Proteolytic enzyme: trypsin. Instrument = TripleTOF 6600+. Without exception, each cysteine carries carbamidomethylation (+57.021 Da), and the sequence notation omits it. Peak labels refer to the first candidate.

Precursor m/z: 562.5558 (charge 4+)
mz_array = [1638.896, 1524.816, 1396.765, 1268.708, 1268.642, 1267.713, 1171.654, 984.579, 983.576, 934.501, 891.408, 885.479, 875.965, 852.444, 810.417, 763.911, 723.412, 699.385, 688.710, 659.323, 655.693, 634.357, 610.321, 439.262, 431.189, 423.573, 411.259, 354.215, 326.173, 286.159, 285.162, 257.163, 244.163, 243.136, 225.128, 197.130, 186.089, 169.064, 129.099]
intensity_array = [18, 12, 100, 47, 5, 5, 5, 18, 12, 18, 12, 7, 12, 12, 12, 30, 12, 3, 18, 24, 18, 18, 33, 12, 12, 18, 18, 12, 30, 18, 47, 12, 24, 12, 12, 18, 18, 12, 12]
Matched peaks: 169.064 b2-NH3; 186.089 b2; 244.163 y2; 257.163 a3; 285.162 b3; 326.173 PVE internal; 354.215 PQK internal; 610.321 b6; 634.357 y11 2+; 723.412 b7; 852.444 b8; 1267.713 y11; 1524.816 y14
Proposed peptides:
  NAVPVEIEGAPSTPQKEQKPK [90%]
Molecular formula: C98H163N27O33 | Theoretical neutral mass: 2246.1907 Da | Intensity explained: 33% | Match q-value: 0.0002 | Neutral mass: 2246.194 Da | Order taken from the database: N1-A2, P4-E6, G9-A10, P11-K19, P20-K21